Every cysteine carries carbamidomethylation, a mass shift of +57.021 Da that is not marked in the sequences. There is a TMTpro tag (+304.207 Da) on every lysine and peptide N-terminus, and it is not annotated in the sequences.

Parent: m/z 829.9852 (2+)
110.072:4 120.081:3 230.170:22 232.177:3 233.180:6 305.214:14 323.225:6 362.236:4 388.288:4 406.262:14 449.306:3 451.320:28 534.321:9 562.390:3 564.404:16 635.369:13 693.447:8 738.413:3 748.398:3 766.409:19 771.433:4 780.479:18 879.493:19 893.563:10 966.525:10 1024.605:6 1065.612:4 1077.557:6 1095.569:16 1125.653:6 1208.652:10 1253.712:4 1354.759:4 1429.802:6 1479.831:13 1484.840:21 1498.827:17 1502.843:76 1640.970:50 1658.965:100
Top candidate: TQTMLSELK (confidence 99%)
PTMs: only the fixed ones | Formula: C60[13C]14H129N13[15N]4O22S | Monoisotopic mass: 1657.9570 Da | Mass error: -0.7 ppm | Protein match: Sarcolemmal membrane-associated protein (SLMAP, A0A9F2QB94) | Position in protein: 775-783 | Organism: Python bivittatus | Observed mass: 1657.956 Da | Residues whose order the peaks leave open: none
Fragment assignments:
305.214	cleaved tag
406.262	b1
451.320	y1
534.321	b2
564.404	y2
635.369	b3
693.447	y3
738.413	a4
748.398	b4-H2O
766.409	b4
780.479	y4
879.493	b5
893.563	y5
966.525	b6
1024.605	y6
1077.557	b7-H2O
1095.569	b7
1125.653	y7
1208.652	b8
1253.712	y8
1658.965	precursor

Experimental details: This sample is of Python bivittatus origin. Conditions of this sample: material: heart ventricle tissue; mixed: pooled feeding timepoints (TMT multiplex). Digestion: trypsin. The spectra were recorded on Q Exactive HF-X. Charge deconvolution was applied to those fragments whose charge was readable.